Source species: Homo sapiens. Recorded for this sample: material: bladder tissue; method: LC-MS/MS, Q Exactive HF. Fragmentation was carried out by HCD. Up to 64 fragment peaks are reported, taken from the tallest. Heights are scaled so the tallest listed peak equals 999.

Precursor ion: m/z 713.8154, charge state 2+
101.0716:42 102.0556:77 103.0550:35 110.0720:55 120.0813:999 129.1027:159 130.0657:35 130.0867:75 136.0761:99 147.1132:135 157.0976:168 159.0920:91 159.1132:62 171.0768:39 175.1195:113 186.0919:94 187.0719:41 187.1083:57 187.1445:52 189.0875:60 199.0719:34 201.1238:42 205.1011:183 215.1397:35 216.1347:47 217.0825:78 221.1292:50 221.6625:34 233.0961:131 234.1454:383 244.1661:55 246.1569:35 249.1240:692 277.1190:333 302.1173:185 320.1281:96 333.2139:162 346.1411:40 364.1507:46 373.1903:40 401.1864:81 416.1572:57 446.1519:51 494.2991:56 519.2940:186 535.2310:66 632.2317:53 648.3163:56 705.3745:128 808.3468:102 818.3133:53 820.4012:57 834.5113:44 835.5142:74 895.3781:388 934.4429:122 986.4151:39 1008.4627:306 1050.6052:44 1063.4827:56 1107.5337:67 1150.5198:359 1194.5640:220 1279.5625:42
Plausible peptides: {"FESENDWWVSK": "99%"}
Elemental formula: C66H87N15O21
Calculated mass: 1425.6201 Da
Mass error: -2.7 ppm
Peak labels: 120.0813 is immonium F | 249.1240 is a2 | 234.1454 is y2 | 1150.5198 is y9 | 277.1190 is b2 | 519.2940 is y4 | 333.2139 is y3 | 129.1027 is y1-H2O | 147.1132 is y1 | 705.3745 is y5 | 934.4429 is y7 | 159.0920 is immonium W | 217.0825 is internal ES | 102.0556 is immonium E | 130.0867 is y1-NH3 | 159.1132 is internal VS-CO | 189.0875 is internal ES-CO | 416.1572 is internal NDW | 820.4012 is y6 | 187.1083 is internal VS | 1063.4827 is y8 | 446.1519 is internal SEND | 216.1347 is y2-H2O | 364.1507 is b3 | 1279.5625 is y10 | 346.1411 is b3-H2O | 373.1903 is internal WVS | 199.0719 is internal ES-H2O